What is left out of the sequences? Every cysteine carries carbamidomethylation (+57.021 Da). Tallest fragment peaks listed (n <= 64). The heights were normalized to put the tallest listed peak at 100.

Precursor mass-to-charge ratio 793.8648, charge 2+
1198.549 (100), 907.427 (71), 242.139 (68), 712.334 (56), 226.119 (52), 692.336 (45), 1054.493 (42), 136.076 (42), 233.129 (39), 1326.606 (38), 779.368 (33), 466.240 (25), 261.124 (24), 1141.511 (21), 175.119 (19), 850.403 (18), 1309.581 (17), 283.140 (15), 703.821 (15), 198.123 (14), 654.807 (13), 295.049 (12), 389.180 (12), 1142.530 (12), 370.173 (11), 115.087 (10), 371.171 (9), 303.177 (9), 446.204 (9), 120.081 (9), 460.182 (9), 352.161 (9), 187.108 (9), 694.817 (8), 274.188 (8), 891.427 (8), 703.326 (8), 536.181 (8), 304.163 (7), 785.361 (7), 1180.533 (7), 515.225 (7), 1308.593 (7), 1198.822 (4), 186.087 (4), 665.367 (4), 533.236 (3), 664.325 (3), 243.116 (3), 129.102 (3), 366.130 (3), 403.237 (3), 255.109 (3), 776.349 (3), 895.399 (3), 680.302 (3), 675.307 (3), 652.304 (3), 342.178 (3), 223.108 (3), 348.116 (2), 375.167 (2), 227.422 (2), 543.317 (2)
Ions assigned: y1+ +R = 175.119 | y3+ +GA = 303.177 | y4+ +Y = 466.240 | y6+ +PE = 692.336 | y7+ +S = 779.368 | y8+ +A = 850.403 | y9+ +G = 907.427 | y10+ +F = 1054.493 | y12+ +GS = 1198.549 | y13+ +Q = 1326.606 | y14++ +P = 712.334 | b2+ +YP = 261.124 | b3+ +Q = 389.180 | b4+ +G = 446.204 | b5+ +S = 533.236 | b6+ +F = 680.302 | b9+ +GAS = 895.399 | y6-NH3+ = 675.307 | y12-H2O+ = 1180.533 | y13-H2O+ = 1308.593 | y13-NH3+ = 1309.581 | y13-H2O++ = 654.807 | y14-H2O++ = 703.326 | y14-NH3++ = 703.821 | b2-H2O+ = 243.116 | b3-H2O+ = 371.171 | b5-H2O+ = 515.225 | a2+ = 233.129 | a6+ = 652.304 | internal QG = 186.087 | internal PQ-CO = 198.123 | internal PQ = 226.119 | internal PQG = 283.140 | internal PQGS = 370.173 | immonium F = 120.081 | immonium Y = 136.076
Likeliest peptide: YPQGSFGASPEYGAR
P(correct): 99%
Other candidates: none
PTMs: none
Monoisotopic mass: 1585.7161 Da
Precursor mass error: -0.7 ppm
Cleavages seen: 12 of 14
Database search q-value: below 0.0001
Organism: Myxococcus xanthus
Neutral mass: 1585.715 Da

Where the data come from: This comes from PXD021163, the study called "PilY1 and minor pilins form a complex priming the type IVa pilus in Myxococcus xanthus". The sample comes from Myxococcus xanthus DK 1622. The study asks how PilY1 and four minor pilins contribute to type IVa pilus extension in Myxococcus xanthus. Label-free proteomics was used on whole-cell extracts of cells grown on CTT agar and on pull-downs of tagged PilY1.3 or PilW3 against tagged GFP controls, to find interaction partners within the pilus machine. Digestion enzyme: trypsin. The instrument was Q Exactive.